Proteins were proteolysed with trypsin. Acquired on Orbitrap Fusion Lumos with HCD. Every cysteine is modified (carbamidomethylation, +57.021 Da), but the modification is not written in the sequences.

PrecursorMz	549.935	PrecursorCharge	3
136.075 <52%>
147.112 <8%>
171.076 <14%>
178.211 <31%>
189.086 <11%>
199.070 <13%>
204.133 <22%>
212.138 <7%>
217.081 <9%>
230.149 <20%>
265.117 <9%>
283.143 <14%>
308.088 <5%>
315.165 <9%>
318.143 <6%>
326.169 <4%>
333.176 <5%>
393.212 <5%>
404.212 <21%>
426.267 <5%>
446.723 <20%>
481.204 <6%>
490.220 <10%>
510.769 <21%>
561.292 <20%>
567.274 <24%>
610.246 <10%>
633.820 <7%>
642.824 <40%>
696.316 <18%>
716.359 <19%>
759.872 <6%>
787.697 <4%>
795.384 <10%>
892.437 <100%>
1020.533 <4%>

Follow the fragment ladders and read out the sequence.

Precursor neutral mass is 1646.783 Da (m/z 549.935, charge state 3+).

y series, C-terminal end first, starting from the mass of water plus a proton (19.018):
y1 147.112: +128.094 = K
y2 204.133: +57.021 = G
y3 333.176: +129.043 = E
y4 404.212: +71.036 = A
y5 567.274: +163.062 = Y
y6 696.316: +129.042 = E
y7 795.384: +99.068 = V
y8 892.437: +97.053 = P
y9 1020.533: +128.096 = K
Remainder from the last y ion to MH+: 627.26 = a gap (residues unknown)

Partial sequence: [627.26 Da]KPVEYAEGK.

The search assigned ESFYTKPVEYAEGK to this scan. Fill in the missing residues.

627.26: ESFYT, 627.254 by calculation
The peptide's calculated mass is 1646.783 Da.

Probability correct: 99%
Interpreted peaks: 136.08 = immonium Y | 147.11 = y1 | 189.09 = a2 | 199.07 = b2-H2O | 204.13 = y2 | 212.14 = TK-H2O internal | 217.08 = b2 | 230.15 = TK internal | 265.12 = YT internal | 315.17 = y3-H2O | 326.17 = PVE internal | 333.18 = y3 | 393.21 = YTK internal | 404.21 = y4 | 426.27 = TKPV internal | 446.72 = y8(2+) | 510.77 = y9(2+) | 561.29 = y10(2+) | 567.27 = y5 | 610.25 = b5-H2O | 633.82 = y11-H2O(2+) | 642.82 = y11(2+) | 696.32 = y6 | 716.36 = y12(2+) | 759.87 = y13(2+) | 795.38 = y7 | 892.44 = y8 | 1020.53 = y9